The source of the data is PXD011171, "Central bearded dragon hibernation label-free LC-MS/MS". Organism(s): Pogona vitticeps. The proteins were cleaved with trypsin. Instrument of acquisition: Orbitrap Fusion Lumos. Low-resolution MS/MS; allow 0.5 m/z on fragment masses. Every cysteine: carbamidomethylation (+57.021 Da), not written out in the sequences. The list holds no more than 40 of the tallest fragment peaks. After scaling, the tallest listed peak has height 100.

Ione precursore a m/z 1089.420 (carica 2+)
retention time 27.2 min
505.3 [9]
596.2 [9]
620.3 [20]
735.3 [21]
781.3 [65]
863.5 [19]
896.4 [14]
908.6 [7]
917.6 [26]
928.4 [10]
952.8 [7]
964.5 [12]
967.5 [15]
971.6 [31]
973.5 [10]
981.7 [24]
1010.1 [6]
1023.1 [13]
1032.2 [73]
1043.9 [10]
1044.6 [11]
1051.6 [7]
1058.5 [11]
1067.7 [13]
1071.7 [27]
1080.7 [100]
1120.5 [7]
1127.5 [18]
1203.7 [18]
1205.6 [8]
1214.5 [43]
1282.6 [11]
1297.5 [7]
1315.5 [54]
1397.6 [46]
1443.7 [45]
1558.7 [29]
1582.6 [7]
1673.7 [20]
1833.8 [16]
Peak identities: 596.2 (y4); 781.3 (y6 +GQ); 896.4 (y7 +D); 967.5 (y8 +A); 1127.5 (y9 +C); 1214.5 (y10 +S); 1315.5 (y11 +T); 1443.7 (y12 +K); 1558.7 (y13 +D); 1673.7 (y14 +D); 1833.8 (y15 +C); 917.6 (y15^2); 981.7 (y16^2 +K); 1032.2 (y17^2 +T); 505.3 (b4); 620.3 (b5 +D); 735.3 (b6 +D); 863.5 (b7 +K); 964.5 (b8 +T); 1051.6 (b9 +S); 1282.6 (b11 +CA); 1397.6 (b12 +D); 1582.6 (b14 +GQ); 1297.5 (y11-H2O); 908.6 (y15-H2O^2); 1023.1 (y17-H2O^2); 1080.7 (prec-H2O^2)
Putative peptide: DTKCDDKTSCADGQTCCR [almost certain, 99%]
Modifications: only the fixed ones; Chemical formula: C79H132N28O36S4; Source protein: Progranulin isoform X1 (GRN, A0A6J0U195); Measured neutral mass: 2176.825 Da; Order taken from the database: G13-Q14, T15-R18